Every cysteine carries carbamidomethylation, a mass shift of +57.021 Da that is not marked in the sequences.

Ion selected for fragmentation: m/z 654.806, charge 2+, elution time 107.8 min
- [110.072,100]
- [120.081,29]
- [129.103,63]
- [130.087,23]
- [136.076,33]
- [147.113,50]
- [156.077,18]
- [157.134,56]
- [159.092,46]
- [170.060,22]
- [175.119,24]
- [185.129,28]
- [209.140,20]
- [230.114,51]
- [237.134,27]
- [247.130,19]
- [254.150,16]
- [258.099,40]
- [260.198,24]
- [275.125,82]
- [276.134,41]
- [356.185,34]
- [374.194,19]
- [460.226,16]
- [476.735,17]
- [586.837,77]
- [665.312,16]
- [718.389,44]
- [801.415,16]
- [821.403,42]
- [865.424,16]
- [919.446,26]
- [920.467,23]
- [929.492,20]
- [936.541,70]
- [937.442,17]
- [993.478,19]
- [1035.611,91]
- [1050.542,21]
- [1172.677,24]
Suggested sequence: WEQM[+15.9949]GPELFR
Confidence in the match: 90%
Monoisotopic mass: 1307.5969 Da
Matched intensity: 13%
Protein match: Probable proline--tRNA ligase, mitochondrial (TTC4, A0A8V0ZXU5)
Location: 129-138
Protein's organism: Gallus gallus
Residues whose order the peaks leave open: W1-E2, G5-F9
Identified fragments:
mz,ion
120.081,imm F
159.092,imm W
175.119,y1
718.389,y6
865.424,y7
993.478,y8
Likely co-fragmented peptide: GFALVGVGSEASSK/2 at m/z 654.84, with y1 147.113, b3 276.134, y7 665.312, y9 821.403, y10 920.467

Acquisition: The sample: organism: Gallus gallus; fraction: high-pH fraction 7. Proteins were proteolysed with trypsin. MS instrument: Q Exactive | fragmentation: HCD.